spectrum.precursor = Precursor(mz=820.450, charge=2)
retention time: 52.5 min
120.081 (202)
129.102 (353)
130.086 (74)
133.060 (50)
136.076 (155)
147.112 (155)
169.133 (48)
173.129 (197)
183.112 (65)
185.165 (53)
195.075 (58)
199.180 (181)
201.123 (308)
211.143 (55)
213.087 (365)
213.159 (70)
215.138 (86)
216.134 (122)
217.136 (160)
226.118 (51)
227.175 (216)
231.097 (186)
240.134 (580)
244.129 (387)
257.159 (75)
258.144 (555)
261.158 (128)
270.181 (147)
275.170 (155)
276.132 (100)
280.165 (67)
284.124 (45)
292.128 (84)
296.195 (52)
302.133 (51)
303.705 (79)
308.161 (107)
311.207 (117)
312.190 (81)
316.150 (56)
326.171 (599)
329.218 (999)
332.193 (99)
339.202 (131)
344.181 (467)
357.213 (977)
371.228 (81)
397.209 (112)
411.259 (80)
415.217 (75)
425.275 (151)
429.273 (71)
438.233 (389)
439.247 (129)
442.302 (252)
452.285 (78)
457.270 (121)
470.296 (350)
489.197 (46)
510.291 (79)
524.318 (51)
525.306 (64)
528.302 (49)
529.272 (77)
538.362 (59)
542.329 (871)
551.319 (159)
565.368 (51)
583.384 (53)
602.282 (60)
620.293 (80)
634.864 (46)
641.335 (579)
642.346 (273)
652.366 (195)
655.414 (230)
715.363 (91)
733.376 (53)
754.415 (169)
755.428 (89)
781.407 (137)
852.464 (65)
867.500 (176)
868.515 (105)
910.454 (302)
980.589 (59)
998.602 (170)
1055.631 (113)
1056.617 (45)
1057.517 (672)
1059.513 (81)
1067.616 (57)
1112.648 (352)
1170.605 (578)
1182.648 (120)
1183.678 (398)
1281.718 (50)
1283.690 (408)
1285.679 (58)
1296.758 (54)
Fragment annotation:
147.11	y1
275.17	y2
438.23	y3
551.32	y4
652.37	y5
781.41	y6
910.45	y7
1057.52	y8
1170.61	y9
1283.69	y10
642.35	y10++
201.12	b2
258.14	b3
357.21	b4
470.30	b5
583.38	b6
129.10	y1-H2O
130.09	y1-NH3
257.16	y2-H2O
183.11	b2-H2O
240.13	b3-H2O
339.20	b4-H2O
452.29	b5-H2O
565.37	b6-H2O
173.13	a2
329.22	a4
442.30	a5
226.12	internal SGV-H2O
244.13	internal SGV
270.18	internal GVI
326.17	internal ETL-H2O
344.18	internal ETL
120.08	F immonium
136.08	Y immonium
Sequences that fit:
  LSGVILFEETLYQK [high]
Modified residues: none | Formula: C77H122N16O23 | Measured neutral mass: 1638.885 Da | Termini: one end was not made by the enzyme | Order not fixed by the main ion series: L1-S2

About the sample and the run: This one is from Arabidopsis thaliana. Sample details: material: anthers; time: flower stage 12-15; genotype: wild type; extract: anti-FLAG immunoprecipitation. The enzyme used for digestion was trypsin. Recorded with HCD fragmentation (instrument: LTQ).